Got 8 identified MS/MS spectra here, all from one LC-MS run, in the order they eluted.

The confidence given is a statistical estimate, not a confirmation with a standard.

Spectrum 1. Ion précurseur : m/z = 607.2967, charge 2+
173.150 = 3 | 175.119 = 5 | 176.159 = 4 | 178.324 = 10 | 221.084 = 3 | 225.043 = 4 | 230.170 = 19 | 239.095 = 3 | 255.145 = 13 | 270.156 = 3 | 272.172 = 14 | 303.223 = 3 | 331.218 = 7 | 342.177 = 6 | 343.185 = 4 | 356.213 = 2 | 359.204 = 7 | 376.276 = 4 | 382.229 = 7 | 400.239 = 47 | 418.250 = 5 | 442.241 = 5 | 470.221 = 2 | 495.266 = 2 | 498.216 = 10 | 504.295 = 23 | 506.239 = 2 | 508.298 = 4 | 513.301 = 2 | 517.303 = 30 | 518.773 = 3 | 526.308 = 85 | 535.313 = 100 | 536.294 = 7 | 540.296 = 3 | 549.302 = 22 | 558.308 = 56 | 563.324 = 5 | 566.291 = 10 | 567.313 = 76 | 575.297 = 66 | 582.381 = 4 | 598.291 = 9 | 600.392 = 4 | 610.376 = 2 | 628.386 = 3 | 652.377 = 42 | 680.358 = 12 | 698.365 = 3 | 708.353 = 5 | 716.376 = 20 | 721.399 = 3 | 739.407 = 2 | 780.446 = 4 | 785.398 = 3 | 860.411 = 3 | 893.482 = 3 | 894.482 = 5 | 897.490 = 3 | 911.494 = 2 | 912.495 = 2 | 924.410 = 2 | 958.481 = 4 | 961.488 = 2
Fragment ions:
m/z 175.12: y1+
m/z 272.17: y2+
m/z 359.20: y3+
m/z 506.24: y4+
m/z 716.38: y6+
m/z 331.22: b1+
m/z 498.22: b2+
m/z 708.35: b4+
m/z 255.15: y2-NH3+
m/z 342.18: y3-NH3+
m/z 442.24: y4-CH4SO+
m/z 652.38: y6-CH4SO+
m/z 698.37: y6-H2O+
m/z 785.40: y7-H3PO4+
m/z 400.24: b2-H3PO4+
m/z 610.38: b4-H3PO4+
m/z 924.41: b6-H2O+
m/z 303.22: a1+
m/z 470.22: a2+
m/z 680.36: a4+
m/z 558.31: precursor-H3PO4++
m/z 575.30: precursor-CH4SO++
m/z 598.29: precursor-H2O++
m/z 230.17: whole tag
Suggested sequence: (tmt)-TS(ph)PIM(ox)SPR
Chance of being right: 0.99
Molecular formula: C45[13C]4H86N12[15N]O18PS
Explained intensity: 43%
Neutral mass: 1212.579 Da

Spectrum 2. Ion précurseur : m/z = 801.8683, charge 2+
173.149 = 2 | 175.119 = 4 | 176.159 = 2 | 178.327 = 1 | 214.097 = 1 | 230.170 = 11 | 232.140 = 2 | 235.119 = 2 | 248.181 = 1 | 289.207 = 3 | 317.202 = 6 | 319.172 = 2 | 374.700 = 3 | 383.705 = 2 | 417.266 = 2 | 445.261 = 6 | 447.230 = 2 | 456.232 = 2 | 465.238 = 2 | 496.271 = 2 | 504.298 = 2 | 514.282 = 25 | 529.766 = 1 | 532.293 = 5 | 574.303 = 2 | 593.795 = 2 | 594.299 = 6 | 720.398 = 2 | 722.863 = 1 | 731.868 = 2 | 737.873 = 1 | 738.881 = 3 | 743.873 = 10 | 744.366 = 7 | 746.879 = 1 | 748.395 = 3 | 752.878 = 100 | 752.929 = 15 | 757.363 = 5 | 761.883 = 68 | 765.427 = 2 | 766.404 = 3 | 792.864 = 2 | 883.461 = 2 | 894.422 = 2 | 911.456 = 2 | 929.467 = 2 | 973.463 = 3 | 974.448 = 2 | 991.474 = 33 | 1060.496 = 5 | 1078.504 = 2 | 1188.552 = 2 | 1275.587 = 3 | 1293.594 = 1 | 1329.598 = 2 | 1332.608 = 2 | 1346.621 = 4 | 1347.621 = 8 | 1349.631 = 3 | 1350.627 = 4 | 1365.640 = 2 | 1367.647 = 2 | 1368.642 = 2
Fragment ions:
m/z 175.12: y1+
m/z 232.14: y2+
m/z 319.17: y3+
m/z 447.23: y4+
m/z 594.30: y5+
m/z 757.36: y6+
m/z 894.42: y7+
m/z 991.47: y8+
m/z 317.20: b1+
m/z 445.26: b2+
m/z 973.46: y8-H2O+
m/z 974.45: y8-NH3+
m/z 1060.50: y9-H3PO4+
m/z 1188.55: y10-H3PO4+
m/z 514.28: b3-H3PO4+
m/z 748.40: b5-H3PO4+
m/z 374.70: b5-H3PO4++
m/z 911.46: b6-H3PO4+
m/z 456.23: b6-H3PO4++
m/z 529.77: b7-H3PO4++
m/z 593.80: b8-H3PO4++
m/z 289.21: a1+
m/z 417.27: a2+
m/z 752.88: precursor-H3PO4++
m/z 792.86: precursor-H2O++
m/z 235.12: int(PH)
m/z 230.17: whole tag
Suggested sequence: (tmt)-SQS(ph)PHYFQSGR
Chance of being right: 0.99
Molecular formula: C64[13C]4H101N19[15N]O23P
Explained intensity: 57%
Neutral mass: 1601.722 Da

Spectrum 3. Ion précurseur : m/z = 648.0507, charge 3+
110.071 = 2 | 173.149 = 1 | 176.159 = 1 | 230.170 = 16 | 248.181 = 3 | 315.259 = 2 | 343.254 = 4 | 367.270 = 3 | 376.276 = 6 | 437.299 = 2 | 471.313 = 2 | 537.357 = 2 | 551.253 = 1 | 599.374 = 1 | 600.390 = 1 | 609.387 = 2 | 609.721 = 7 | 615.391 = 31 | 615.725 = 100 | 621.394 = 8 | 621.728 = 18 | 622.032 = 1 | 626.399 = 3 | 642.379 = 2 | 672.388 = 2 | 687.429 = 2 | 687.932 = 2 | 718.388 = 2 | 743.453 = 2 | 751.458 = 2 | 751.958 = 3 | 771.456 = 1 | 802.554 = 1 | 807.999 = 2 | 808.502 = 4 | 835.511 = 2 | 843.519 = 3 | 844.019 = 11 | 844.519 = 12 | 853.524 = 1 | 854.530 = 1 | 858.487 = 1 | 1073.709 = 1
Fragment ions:
m/z 376.28: y1+
m/z 367.27: y2++
m/z 343.25: b1+
m/z 471.31: b2+
m/z 672.39: b5+
m/z 771.46: b6+
m/z 858.49: b7+
m/z 802.55: y3-H3PO4+
m/z 437.30: y4-H3PO4++
m/z 1073.71: y6-H3PO4+
m/z 537.36: y6-H3PO4++
m/z 687.43: y10-H3PO4++
m/z 751.46: y11-H3PO4++
m/z 315.26: a1+
m/z 615.39: precursor-H3PO4+++
m/z 642.38: precursor-NH3+++
m/z 230.17: whole tag
m/z 687.93: y10-H3PO4++ isotope
m/z 751.96: y11-H3PO4++ isotope
Suggested sequence: (tmt)-LQGSGVSLAS(ph)K(tmt)K(tmt)
Chance of being right: 0.99
Molecular formula: C74[13C]12H152N18[15N]3O26P
Explained intensity: 31%
Neutral mass: 1941.130 Da

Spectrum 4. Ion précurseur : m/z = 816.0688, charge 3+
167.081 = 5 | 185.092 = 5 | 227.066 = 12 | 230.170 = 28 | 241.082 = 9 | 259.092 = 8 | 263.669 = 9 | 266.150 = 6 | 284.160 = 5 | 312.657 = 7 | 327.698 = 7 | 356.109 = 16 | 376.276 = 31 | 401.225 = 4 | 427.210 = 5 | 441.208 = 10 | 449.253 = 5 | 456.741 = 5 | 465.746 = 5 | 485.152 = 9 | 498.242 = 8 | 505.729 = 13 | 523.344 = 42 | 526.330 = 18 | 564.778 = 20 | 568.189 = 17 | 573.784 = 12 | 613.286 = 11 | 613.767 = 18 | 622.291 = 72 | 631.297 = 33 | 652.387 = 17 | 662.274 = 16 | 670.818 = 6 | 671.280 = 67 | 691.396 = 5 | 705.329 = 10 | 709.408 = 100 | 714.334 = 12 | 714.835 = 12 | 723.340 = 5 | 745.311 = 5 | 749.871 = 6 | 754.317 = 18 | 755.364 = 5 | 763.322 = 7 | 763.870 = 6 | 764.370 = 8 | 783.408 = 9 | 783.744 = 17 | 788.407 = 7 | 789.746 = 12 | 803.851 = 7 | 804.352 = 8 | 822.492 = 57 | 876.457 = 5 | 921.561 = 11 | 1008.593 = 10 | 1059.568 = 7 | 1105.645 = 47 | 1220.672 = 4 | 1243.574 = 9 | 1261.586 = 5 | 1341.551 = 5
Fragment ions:
m/z 376.28: y1+
m/z 523.34: y2+
m/z 652.39: y3+
m/z 709.41: y4+
m/z 822.49: y5+
m/z 921.56: y6+
m/z 1008.59: y7+
m/z 1105.65: y8+
m/z 1220.67: y9+
m/z 312.66: b3++
m/z 441.21: b5++
m/z 505.73: b6++
m/z 613.77: b8++
m/z 1341.55: b9+
m/z 671.28: b9++
m/z 763.32: b11++
m/z 691.40: y4-H2O+
m/z 526.33: b3-H3PO4+
m/z 263.67: b3-H3PO4++
m/z 327.70: b4-H3PO4++
m/z 456.74: b6-H3PO4++
m/z 564.78: b8-H3PO4++
m/z 1243.57: b9-H3PO4+
m/z 622.29: b9-H3PO4++
m/z 662.27: b9-H2O++
m/z 670.82: b10-H3PO4++
m/z 714.33: b11-H3PO4++
m/z 754.32: b11-H2O++
m/z 763.87: b12-H3PO4++
m/z 803.85: b12-H2O++
m/z 167.08: int(PS-H2O)
m/z 185.09: int(PS)
m/z 241.08: int(EE-H2O)
m/z 259.09: int(EE)
m/z 266.15: int(PSV-H2O)
m/z 284.16: int(PSV)
m/z 230.17: whole tag
m/z 714.84: b11-H3PO4++ isotope
m/z 764.37: b12-H3PO4++ isotope
m/z 804.35: b12-H2O++ isotope
Suggested sequence: (tmt)-GRT(ph)QEETDDPSVIGEFK(tmt)
Chance of being right: 0.99
Molecular formula: C96[13C]8H167N24[15N]2O39P
Explained intensity: 77%
Neutral mass: 2445.185 Da

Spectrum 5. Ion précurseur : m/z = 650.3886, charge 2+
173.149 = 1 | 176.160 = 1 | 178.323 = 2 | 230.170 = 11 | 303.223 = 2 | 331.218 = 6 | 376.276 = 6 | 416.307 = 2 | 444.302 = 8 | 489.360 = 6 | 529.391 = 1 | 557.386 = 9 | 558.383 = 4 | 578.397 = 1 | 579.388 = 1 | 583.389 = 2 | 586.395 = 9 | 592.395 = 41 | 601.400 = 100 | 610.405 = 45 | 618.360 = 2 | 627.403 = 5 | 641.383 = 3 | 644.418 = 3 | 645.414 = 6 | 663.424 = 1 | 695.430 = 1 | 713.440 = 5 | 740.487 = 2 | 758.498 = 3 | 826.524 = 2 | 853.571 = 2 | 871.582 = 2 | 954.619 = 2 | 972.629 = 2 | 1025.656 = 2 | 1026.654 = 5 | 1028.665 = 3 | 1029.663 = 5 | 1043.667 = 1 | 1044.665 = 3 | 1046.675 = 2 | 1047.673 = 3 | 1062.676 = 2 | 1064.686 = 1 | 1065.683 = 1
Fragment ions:
m/z 376.28: y1+
m/z 489.36: y2+
m/z 331.22: b1+
m/z 444.30: b2+
m/z 557.39: b3+
m/z 644.42: b4+
m/z 558.38: y3-H3PO4+
m/z 645.41: y4-H3PO4+
m/z 758.50: y5-H3PO4+
m/z 871.58: y6-H3PO4+
m/z 713.44: b5-H3PO4+
m/z 826.52: b6-H3PO4+
m/z 303.22: a1+
m/z 416.31: a2+
m/z 529.39: a3+
m/z 601.40: precursor-H3PO4++
m/z 641.38: precursor-H2O++
m/z 230.17: whole tag
Suggested sequence: (tmt)-TLLSS(ph)LK(tmt)
Chance of being right: 0.95
Molecular formula: C50[13C]8H105N10[15N]2O18P
Explained intensity: 54%
Neutral mass: 1298.763 Da

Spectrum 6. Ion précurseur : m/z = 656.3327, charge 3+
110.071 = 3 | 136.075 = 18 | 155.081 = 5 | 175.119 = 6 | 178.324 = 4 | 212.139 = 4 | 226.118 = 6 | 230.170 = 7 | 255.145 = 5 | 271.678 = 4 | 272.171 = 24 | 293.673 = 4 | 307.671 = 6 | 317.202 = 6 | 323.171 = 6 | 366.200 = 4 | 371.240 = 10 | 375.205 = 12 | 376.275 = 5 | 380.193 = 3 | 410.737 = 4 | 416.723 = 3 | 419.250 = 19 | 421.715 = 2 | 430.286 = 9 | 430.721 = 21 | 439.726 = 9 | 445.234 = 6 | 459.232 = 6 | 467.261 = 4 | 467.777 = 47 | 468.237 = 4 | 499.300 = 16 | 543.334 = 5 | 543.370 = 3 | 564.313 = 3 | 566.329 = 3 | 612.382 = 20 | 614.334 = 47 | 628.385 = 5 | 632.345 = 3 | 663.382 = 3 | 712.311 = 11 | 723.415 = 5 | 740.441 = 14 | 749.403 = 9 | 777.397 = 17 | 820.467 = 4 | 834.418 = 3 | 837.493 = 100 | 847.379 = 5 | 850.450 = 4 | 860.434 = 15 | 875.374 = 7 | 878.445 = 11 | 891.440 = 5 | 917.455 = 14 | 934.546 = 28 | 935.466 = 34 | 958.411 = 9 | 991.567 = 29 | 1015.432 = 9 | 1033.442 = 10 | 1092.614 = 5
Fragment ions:
m/z 175.12: y1+
m/z 272.17: y2+
m/z 371.24: y3+
m/z 499.30: y4+
m/z 612.38: y5+
m/z 740.44: y6+
m/z 837.49: y7+
m/z 419.25: y7++
m/z 934.55: y8+
m/z 467.78: y8++
m/z 991.57: y9+
m/z 1092.61: y10+
m/z 317.20: b1+
m/z 430.29: b2+
m/z 712.31: b4+
m/z 875.37: b5+
m/z 1033.44: b7+
m/z 255.15: y2-NH3+
m/z 723.42: y6-NH3+
m/z 820.47: y7-NH3+
m/z 410.74: y7-NH3++
m/z 614.33: b4-H3PO4+
m/z 777.40: b5-H3PO4+
m/z 878.45: b6-H3PO4+
m/z 958.41: b6-H2O+
m/z 935.47: b7-H3PO4+
m/z 1015.43: b7-H2O+
m/z 847.38: a5+
m/z 155.08: int(GP)
m/z 226.12: int(PQ)
m/z 323.17: int(PPQ)
m/z 380.19: int(GPPQ)
m/z 467.26: int(PQLQ)
m/z 564.31: int(PPQLQ)
m/z 566.33: int(PQLQV)
m/z 663.38: int(PPQLQV)
m/z 136.08: immonium Y
m/z 230.17: whole tag
Suggested sequence: (tmt)-SLS(ph)DYTGPPQLQVPR
Chance of being right: 0.99
Molecular formula: C81[13C]4H137N21[15N]O29P
Explained intensity: 78%
Neutral mass: 1965.976 Da

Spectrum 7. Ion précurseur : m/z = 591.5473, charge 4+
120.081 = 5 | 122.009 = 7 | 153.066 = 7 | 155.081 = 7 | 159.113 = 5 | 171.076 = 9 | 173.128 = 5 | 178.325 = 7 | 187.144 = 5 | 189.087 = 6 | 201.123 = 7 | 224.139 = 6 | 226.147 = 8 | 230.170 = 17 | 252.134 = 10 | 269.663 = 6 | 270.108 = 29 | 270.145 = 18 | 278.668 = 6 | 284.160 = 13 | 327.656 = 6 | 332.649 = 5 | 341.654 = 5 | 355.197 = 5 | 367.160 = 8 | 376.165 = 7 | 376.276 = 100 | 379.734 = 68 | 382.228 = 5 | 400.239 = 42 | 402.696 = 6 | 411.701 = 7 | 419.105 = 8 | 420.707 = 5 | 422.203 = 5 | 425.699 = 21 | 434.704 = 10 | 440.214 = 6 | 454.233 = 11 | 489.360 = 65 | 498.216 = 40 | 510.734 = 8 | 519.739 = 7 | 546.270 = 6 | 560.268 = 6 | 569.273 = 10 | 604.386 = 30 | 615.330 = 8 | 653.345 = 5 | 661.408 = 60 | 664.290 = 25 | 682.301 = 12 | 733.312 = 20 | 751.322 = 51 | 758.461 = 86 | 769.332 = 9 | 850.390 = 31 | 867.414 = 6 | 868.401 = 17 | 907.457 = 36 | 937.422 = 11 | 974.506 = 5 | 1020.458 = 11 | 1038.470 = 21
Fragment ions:
m/z 376.28: y1+
m/z 489.36: y2+
m/z 604.39: y3+
m/z 661.41: y4+
m/z 758.46: y5+
m/z 379.73: y5++
m/z 907.46: y6+
m/z 454.23: y6++
m/z 498.22: b2+
m/z 682.30: b4+
m/z 769.33: b5+
m/z 868.40: b6+
m/z 400.24: b2-H3PO4+
m/z 664.29: b4-H2O+
m/z 751.32: b5-H2O+
m/z 850.39: b6-H2O+
m/z 937.42: b7-H2O+
m/z 1038.47: b8-H2O+
m/z 155.08: int(PG)
m/z 171.08: int(ST-H2O)
m/z 173.13: int(TV-CO)
m/z 189.09: int(ST)
m/z 201.12: int(TV)
m/z 270.11: int(PGD)
m/z 419.11: int(C(mmts)PGD)
m/z 230.17: whole tag
Suggested sequence: (tmt)-ST(ph)PSSVSTVSTIC(mmts)PGDLK(tmt)
Chance of being right: 0.85
Other candidates: (tmt)-S(ph)TPSSVSTVSTIC(mmts)PGDLK(tmt) (prob. 0.15)
Same sequence; the site is what is uncertain.
Molecular formula: C91[13C]8H170N21[15N]2O36PS2
Explained intensity: 73%
Neutral mass: 2362.160 Da

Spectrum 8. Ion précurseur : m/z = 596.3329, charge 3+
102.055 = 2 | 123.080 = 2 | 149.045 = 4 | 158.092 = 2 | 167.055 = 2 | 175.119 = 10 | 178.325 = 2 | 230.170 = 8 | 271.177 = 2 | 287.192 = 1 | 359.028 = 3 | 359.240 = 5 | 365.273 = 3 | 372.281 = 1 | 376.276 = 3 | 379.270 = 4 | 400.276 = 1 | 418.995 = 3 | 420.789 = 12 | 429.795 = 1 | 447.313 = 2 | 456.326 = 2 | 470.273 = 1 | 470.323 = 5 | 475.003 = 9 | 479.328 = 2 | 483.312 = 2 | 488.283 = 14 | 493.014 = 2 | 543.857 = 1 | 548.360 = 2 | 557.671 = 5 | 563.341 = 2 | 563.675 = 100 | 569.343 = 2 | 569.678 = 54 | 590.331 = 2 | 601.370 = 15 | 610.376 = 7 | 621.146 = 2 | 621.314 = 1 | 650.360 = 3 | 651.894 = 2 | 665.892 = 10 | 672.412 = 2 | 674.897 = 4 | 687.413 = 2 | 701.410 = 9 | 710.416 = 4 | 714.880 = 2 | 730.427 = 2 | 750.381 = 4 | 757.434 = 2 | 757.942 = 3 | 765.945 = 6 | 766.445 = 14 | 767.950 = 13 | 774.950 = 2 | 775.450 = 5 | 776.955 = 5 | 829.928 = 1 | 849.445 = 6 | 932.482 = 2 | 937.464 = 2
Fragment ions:
m/z 175.12: y1+
m/z 359.24: y3+
m/z 488.28: y4+
m/z 750.38: y6+
m/z 849.45: y7+
m/z 287.19: b1+
m/z 400.28: b2+
m/z 379.27: b3++
m/z 650.36: b7++
m/z 714.88: b8++
m/z 158.09: y1-NH3+
m/z 271.18: y2-NH3+
m/z 470.27: y4-H2O+
m/z 932.48: y8-H3PO4+
m/z 420.79: b4-H3PO4++
m/z 470.32: b5-H3PO4++
m/z 543.86: b6-H3PO4++
m/z 601.37: b7-H3PO4++
m/z 665.89: b8-H3PO4++
m/z 701.41: b9-H3PO4++
m/z 372.28: a2+
m/z 563.68: precursor-H3PO4+++
m/z 590.33: precursor-H2O+++
m/z 102.06: immonium E
m/z 230.17: whole tag
Suggested sequence: (tmt)-GLK(tmt)T(ph)VFDEAIR
Chance of being right: 0.99
Molecular formula: C72[13C]8H134N17[15N]2O24P
Explained intensity: 54%
Neutral mass: 1785.977 Da

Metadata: Sample source (organism): Mus musculus. Sample details: strain: C57BL/6J; material: quadriceps muscle; extract: TiO2 phosphopeptide enrichment (acetyl-lysine flow-through); sex: male; mixed groups: young, aged, aged + Corylin, pooled reference. The protease used was trypsin. Acquisition was done on Orbitrap Fusion Lumos.